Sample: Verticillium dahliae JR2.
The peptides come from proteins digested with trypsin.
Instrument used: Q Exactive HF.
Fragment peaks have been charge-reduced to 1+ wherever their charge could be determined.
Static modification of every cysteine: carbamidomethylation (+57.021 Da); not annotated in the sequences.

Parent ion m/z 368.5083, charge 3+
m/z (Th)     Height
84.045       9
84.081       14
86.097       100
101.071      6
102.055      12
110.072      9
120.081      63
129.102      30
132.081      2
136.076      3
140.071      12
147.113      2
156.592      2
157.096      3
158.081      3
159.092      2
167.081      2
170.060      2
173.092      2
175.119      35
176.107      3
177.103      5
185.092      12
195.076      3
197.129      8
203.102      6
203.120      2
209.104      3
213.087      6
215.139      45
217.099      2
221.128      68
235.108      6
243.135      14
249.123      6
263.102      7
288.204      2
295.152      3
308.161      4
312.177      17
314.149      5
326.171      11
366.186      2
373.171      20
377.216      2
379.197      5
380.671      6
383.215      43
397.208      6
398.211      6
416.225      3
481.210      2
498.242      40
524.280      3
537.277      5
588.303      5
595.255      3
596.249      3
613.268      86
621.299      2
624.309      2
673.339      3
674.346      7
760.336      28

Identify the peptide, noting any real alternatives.
LETFDDAHR
Confidence: 99%

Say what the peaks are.
m/z 84.045: imm(E-H2O)
m/z 86.097: imm(L/I)
m/z 102.055: imm(E)
m/z 110.072: imm(H)
m/z 120.081: imm(F)
m/z 156.592: y2^2+
m/z 175.119: y1
m/z 209.104: int. AH
m/z 215.139: a2
m/z 221.128: int. TF-CO
m/z 235.108: int. FD-CO
m/z 243.135: b2
m/z 249.123: int. TF
m/z 263.102: int. FD
m/z 295.152: y2-NH3
m/z 312.177: y2
m/z 326.171: b3-H2O
m/z 366.186: y3-NH3
m/z 380.671: y6^2+
m/z 383.215: y3
m/z 481.210: y4-NH3
m/z 498.242: y4
m/z 595.255: y5-H2O
m/z 613.268: y5
m/z 760.336: y6

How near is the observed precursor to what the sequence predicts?
Since the calculated m/z is 368.5087, the error works out to -1.1 ppm.

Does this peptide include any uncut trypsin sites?
No, none.